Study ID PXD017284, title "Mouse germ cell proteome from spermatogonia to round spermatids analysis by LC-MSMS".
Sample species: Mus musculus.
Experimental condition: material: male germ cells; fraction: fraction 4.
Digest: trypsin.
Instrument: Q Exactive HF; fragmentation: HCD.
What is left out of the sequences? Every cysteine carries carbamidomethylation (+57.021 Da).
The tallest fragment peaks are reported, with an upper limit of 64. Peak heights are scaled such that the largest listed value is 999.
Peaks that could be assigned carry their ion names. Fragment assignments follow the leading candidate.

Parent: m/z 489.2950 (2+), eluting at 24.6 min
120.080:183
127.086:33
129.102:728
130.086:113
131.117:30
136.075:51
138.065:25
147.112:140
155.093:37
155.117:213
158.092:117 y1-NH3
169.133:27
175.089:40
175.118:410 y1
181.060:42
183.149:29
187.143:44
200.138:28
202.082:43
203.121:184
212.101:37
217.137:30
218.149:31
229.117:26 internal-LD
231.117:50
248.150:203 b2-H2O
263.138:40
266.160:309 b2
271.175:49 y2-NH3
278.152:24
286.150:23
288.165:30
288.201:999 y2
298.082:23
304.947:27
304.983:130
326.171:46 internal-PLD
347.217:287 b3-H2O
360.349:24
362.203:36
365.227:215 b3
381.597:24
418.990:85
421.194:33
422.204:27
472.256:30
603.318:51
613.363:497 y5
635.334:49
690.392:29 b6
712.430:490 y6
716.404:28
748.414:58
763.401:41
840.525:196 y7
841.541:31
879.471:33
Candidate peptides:
1. HKVPLDLR: secure
Chemical formula: C44H76N14O11 | Monoisotopic mass: 976.5818 Da | Backbone bonds with an ion: 5 of 7 | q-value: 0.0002 | Source protein: Hyaluronidase-2 (Hyal2, O35632) | Location: 51-58 | Organism: Mus musculus | Observed mass: 976.575 Da | Order taken from the database: P4-D6